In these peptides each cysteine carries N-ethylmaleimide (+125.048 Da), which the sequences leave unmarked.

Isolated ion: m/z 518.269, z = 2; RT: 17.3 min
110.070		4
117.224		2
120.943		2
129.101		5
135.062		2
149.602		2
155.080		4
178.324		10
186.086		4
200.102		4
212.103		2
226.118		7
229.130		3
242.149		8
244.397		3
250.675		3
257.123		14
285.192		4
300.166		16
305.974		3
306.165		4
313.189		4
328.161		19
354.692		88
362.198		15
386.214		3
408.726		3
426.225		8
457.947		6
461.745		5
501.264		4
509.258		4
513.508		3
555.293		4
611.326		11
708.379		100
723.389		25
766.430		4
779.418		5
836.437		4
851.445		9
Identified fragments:
- GP internal, 155.080
- b3, 200.102
- GPG internal, 212.103
- GAP internal, 226.118
- a4, 229.130
- b4, 257.123
- a5, 300.166
- y7^2, 306.165
- b5, 328.161
- y8^2, 354.692
- y4, 386.214
- parent-H2O^2, 509.258
- y7, 611.326
- y8, 708.379
- y9, 779.418
- y10, 836.437
Assignment: GAAGAPPAGPGGR 0.90
Elemental formula: C43H70N16O14 | Calculated mass: 1034.5257 Da | Intensity explained: 67% | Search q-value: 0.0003 | Precursor neutral mass: 1034.523 Da

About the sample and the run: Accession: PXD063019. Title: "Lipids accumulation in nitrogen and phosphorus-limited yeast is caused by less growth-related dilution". The study covers Yarrowia lipolytica and Rhodotorula toruloides. Conditions of this sample: strain: IFO0880; material: cells; method: label-free data-dependent acquisition, Orbitrap Fusion Lumos. Digestion was done with trypsin. Fragmentation mode: HCD.